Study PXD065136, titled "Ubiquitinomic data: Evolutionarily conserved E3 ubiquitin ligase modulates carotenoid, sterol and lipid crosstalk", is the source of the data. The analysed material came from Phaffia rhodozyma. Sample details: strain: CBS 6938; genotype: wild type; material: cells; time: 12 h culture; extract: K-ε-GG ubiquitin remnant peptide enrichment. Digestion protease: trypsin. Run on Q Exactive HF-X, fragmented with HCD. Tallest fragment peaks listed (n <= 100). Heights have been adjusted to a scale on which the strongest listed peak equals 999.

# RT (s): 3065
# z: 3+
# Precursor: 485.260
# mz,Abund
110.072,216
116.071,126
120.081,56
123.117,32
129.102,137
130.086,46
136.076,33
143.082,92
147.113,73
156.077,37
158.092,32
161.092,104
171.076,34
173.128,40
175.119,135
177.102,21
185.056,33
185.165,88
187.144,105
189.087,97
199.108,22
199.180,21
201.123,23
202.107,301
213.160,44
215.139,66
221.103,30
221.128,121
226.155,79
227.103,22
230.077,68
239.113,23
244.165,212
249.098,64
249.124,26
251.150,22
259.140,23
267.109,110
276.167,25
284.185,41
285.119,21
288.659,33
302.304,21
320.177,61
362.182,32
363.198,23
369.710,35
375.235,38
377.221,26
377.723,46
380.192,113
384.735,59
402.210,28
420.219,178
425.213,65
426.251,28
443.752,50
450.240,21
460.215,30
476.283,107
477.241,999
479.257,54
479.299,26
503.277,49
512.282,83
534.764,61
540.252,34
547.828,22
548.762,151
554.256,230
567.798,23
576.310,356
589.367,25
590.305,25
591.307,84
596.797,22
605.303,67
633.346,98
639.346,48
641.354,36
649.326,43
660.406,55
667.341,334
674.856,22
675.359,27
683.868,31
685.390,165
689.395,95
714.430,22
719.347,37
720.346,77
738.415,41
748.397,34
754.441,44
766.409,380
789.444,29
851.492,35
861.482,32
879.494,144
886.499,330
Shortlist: {"STLEHPEAITSIR": "99%"}
Modifications: none
Molecular formula: C62H104N18O22
Explained intensity: 19%
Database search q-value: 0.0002
Protein: Angio-associated migratory cell protein (Contains WD40 repeats) (A0A0F7SRJ0)
Species: Phaffia rhodozyma
Observed mass: 1452.758 Da
Peak assignments: 886.499 = y8, 110.072 = imm. H, 175.119 = y1, 476.283 = y4, 161.092 = a2, 633.346 = y11^2+, 189.087 = b2, 512.282 = y9^2+, 660.406 = y6, 479.257 = prec-18^3+, 443.752 = y8^2+, 503.277 = y9-18^2+, 375.235 = y3, 171.076 = b2-18, 158.092 = y1-17, 683.868 = y12^2+, 789.444 = y7, 675.359 = y12-17^2+, 589.367 = y5, 567.798 = y10-18^2+
Further peaks fit a co-eluting peptide: STVHEIVLVGGSTR, charge 3, m/z 485.60; its peaks: 276.167 = y2, 363.198 = y3, 420.219 = y4, 425.213 = b4, 477.241 = y5, 554.256 = b5, 576.310 = y6, 667.341 = b6, 689.395 = y7, 766.409 = b7, 879.494 = b8